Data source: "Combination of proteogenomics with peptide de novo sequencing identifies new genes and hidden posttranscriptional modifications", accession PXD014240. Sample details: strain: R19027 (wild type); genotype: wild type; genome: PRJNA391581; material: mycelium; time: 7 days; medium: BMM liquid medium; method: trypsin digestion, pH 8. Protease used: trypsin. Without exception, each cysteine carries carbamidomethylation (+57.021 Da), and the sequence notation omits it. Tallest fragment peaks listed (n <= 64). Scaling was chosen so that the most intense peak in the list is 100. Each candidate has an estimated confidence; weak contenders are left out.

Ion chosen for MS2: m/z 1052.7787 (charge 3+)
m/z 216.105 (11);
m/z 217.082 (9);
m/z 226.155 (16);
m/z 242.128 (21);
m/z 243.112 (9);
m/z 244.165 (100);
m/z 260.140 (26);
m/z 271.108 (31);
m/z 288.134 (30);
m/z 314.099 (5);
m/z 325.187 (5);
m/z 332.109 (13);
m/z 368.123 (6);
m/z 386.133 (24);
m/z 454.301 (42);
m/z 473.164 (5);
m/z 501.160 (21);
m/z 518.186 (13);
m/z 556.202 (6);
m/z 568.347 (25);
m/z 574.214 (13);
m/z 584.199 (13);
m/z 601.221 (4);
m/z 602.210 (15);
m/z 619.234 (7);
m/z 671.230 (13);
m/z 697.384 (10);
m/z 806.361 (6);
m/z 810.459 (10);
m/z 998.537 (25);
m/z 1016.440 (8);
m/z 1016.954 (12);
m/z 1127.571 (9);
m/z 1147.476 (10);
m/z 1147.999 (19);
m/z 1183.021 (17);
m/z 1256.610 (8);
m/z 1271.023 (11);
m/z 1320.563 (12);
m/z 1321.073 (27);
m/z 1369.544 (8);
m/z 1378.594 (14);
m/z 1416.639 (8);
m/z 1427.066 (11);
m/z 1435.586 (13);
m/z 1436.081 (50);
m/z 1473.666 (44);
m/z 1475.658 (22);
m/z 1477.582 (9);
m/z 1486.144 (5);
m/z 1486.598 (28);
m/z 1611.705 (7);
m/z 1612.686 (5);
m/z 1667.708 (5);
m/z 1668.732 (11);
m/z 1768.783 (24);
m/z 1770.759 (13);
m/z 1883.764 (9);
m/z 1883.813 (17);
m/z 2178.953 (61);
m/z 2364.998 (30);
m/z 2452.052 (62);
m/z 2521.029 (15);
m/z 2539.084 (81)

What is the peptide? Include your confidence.
WTDDTSSADFFDTGHGCEEGMLENPLPK
Conf.: 99%
Lower-ranked matches: none close

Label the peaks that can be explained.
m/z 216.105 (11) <?>;
m/z 217.082 (9) <?>;
m/z 226.155 (16) <y2-H2O>;
m/z 242.128 (21) <?>;
m/z 243.112 (9) <?>;
m/z 244.165 (100) <y2>;
m/z 260.140 (26) <a2>;
m/z 271.108 (31) <?>;
m/z 288.134 (30) <b2>;
m/z 314.099 (5) <int(TDD-H2O)>;
m/z 325.187 (5) <int(NPL)>;
m/z 332.109 (13) <int(TDD)>;
m/z 368.123 (6) <?>;
m/z 386.133 (24) <?>;
m/z 454.301 (42) <y4>;
m/z 473.164 (5) <?>;
m/z 501.160 (21) <?>;
m/z 518.186 (13) <b4>;
m/z 556.202 (6) <?>;
m/z 568.347 (25) <y5>;
m/z 574.214 (13) <?>;
m/z 584.199 (13) <?>;
m/z 601.221 (4) <b5-H2O>;
m/z 602.210 (15) <?>;
m/z 619.234 (7) <b5>;
m/z 671.230 (13) <?>;
m/z 697.384 (10) <y6>;
m/z 806.361 (6) <?>;
m/z 810.459 (10) <y7>;
m/z 998.537 (25) <y9>;
m/z 1016.440 (8) <?>;
m/z 1016.954 (12) <?>;
m/z 1127.571 (9) <y10>;
m/z 1147.476 (10) <?>;
m/z 1147.999 (19) <?>;
m/z 1183.021 (17) <?>;
m/z 1256.610 (8) <y11>;
m/z 1271.023 (11) <?>;
m/z 1320.563 (12) <?>;
m/z 1321.073 (27) <?>;
m/z 1369.544 (8) <?>;
m/z 1378.594 (14) <?>;
m/z 1416.639 (8) <y12>;
m/z 1427.066 (11) <?>;
m/z 1435.586 (13) <?>;
m/z 1436.081 (50) <?>;
m/z 1473.666 (44) <y13>;
m/z 1475.658 (22) <?>;
m/z 1477.582 (9) <?>;
m/z 1486.144 (5) <?>;
m/z 1486.598 (28) <?>;
m/z 1611.705 (7) <?>;
m/z 1612.686 (5) <?>;
m/z 1667.708 (5) <?>;
m/z 1668.732 (11) <?>;
m/z 1768.783 (24) <y16>;
m/z 1770.759 (13) <?>;
m/z 1883.764 (9) <?>;
m/z 1883.813 (17) <y17>;
m/z 2178.953 (61) <?>;
m/z 2364.998 (30) <?>;
m/z 2452.052 (62) <?>;
m/z 2521.029 (15) <y23-NH3>;
m/z 2539.084 (81) <?>

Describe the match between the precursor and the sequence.
The deviation from the calculated m/z of 1052.7781 is +0.6 ppm.

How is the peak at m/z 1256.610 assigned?
At m/z 1256.610: y11, corresponding to the last 11 residues (EEGMLENPLPK), charge 1+.